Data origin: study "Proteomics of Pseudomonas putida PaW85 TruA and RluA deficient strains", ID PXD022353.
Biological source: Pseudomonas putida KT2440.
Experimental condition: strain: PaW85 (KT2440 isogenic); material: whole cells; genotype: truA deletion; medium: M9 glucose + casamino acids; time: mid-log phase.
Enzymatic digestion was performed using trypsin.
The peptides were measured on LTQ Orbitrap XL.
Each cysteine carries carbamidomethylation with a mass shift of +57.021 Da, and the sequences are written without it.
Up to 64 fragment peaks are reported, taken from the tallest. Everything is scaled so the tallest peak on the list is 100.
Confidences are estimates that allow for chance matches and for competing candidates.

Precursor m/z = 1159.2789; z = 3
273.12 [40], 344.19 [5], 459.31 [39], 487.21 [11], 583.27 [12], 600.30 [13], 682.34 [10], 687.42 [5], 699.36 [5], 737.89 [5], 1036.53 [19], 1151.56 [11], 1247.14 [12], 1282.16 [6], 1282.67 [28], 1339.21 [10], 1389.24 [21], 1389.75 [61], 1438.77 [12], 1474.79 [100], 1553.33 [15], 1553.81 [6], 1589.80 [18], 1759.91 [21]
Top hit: TGNVDLVTLALNLYTQGIDPLLDFSDIDGVRK
Match probability: 0.90
Competing matches: none found
Modifications: none; Formula: C155H251N39O51; Error: -2.8 ppm; Bond coverage: 12 of 31; Protein's organism: Pseudomonas putida
Interpreted peaks: 273.12 is b3, 459.31 is y4, 487.21 is b5, 583.27 is b6-NH3, 600.30 is b6, 682.34 is b7-NH3, 687.42 is y6, 699.36 is b7, 737.89 is y13^2, 1036.53 is y9, 1151.56 is y10, 1282.16 is y23^2, 1389.24 is y25^2, 1389.75 is y25^2 iso1, 1438.77 is y26^2, 1474.79 is y13, 1589.80 is y14, 1759.91 is y16